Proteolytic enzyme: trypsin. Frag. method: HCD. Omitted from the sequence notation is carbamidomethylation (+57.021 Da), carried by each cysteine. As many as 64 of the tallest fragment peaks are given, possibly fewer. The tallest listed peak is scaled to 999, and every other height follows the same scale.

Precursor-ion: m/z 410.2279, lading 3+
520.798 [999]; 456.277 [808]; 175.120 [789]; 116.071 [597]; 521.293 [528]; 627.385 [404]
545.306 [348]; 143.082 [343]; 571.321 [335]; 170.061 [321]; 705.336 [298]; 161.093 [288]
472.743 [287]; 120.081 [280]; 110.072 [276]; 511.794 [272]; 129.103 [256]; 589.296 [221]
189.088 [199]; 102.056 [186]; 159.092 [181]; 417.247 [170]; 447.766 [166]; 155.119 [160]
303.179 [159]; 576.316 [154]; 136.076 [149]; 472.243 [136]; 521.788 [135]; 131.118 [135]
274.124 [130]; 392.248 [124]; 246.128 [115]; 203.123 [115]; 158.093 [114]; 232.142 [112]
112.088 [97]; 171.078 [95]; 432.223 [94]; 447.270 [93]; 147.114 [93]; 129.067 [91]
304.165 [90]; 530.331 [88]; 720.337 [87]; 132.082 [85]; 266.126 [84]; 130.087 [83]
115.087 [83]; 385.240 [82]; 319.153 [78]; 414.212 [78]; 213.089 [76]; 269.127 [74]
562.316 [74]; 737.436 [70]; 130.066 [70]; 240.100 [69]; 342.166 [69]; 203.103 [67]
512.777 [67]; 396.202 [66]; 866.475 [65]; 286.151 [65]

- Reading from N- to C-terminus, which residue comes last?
  Arginine (R)

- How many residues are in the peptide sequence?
  The peptide has 10 residues.

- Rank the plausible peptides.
  #1 STEQRPLLER (prob. 0.99)

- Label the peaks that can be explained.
  102.06 → immonium E
112.09 → immonium R-NH3
158.09 → y1-NH3
161.09 → a2
171.08 → b2-H2O
175.12 → y1
189.09 → b2
286.15 → y2-H2O
304.17 → y2
392.25 → y6^2
396.20 → internal EQR-H2O
414.21 → internal EQR
417.25 → y3
447.27 → y7-H2O^2
447.77 → y7-NH3^2
456.28 → y7^2
511.79 → y8-H2O^2
520.80 → y8^2
530.33 → y4
562.32 → y9-H2O^2
571.32 → y9^2
627.39 → y5

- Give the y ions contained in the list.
  y1, y2, y3, y4, y5, y6, y7, y8 and y9.